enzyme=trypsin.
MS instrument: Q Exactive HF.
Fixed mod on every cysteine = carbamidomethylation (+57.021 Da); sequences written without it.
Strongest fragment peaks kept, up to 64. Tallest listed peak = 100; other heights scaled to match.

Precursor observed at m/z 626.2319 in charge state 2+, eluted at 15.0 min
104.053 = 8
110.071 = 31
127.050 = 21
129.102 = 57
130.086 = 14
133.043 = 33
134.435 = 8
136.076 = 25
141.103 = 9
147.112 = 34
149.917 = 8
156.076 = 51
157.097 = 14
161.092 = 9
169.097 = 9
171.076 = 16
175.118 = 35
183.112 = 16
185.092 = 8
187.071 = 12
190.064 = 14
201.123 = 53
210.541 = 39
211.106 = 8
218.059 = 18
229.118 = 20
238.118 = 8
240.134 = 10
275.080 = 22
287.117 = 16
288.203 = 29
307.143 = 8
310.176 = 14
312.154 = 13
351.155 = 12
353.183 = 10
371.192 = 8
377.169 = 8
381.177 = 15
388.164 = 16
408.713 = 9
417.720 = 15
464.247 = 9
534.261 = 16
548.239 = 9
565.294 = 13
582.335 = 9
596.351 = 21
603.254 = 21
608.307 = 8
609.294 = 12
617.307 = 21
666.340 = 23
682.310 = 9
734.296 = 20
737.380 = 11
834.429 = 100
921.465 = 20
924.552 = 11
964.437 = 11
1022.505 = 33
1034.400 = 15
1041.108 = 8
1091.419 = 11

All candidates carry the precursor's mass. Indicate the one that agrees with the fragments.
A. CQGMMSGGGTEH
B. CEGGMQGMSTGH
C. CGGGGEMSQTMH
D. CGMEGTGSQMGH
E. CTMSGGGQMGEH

Result: C, CGGGGEMSQTMH.

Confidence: confident
Annotated peaks: imm M = 104.053, imm H = 110.071, a1 = 133.043, y1 = 156.076, a2 = 190.064, b2 = 218.059, b3 = 275.080, y2 = 287.117, y3 = 388.164, y5 = 603.254, y6 = 734.296, y10 = 1034.400, y11 = 1091.419